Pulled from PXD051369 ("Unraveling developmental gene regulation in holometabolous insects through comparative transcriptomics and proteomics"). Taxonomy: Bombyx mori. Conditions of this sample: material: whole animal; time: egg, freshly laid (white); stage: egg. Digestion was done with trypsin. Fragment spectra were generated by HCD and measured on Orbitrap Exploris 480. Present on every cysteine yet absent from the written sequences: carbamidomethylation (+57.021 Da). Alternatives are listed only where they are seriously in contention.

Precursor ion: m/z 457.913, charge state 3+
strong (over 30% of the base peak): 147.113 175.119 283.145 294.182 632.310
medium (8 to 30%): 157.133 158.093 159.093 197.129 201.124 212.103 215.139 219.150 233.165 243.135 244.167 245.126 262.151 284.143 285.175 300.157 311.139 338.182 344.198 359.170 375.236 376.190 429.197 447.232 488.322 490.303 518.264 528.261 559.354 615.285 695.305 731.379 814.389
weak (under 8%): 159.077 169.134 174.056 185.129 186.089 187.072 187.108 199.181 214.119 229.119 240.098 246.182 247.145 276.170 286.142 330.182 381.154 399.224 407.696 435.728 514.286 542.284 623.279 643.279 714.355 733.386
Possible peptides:
  LEIDAVVNAANSR - 0.99
Formula: C57H98N18O21 | Calculated mass: 1370.7154 Da | Matched intensity: 34% | Backbone bonds with an ion: 9 of 12 | Protein match: LRP16 protein (732954, Q1HPZ5) | Residues: 121-133 | Organism: Bombyx mori | Precursor neutral mass: 1370.717 Da
Matched peaks:
ion	m/z
y6	632.31
y1	175.12
y4	447.23
y5	518.26
b2	243.14
y3-NH3	359.17
y1-NH3	158.09
y3	376.19
internal-EIDA	429.20
y2	262.15
a2	215.14
y6-NH3	615.29
y2-NH3	245.13
internal-IDA	300.16
y7	731.38
b5	542.28
y7-NH3	714.36
internal-DAV	286.14
a5	514.29
internal-IDAV	399.22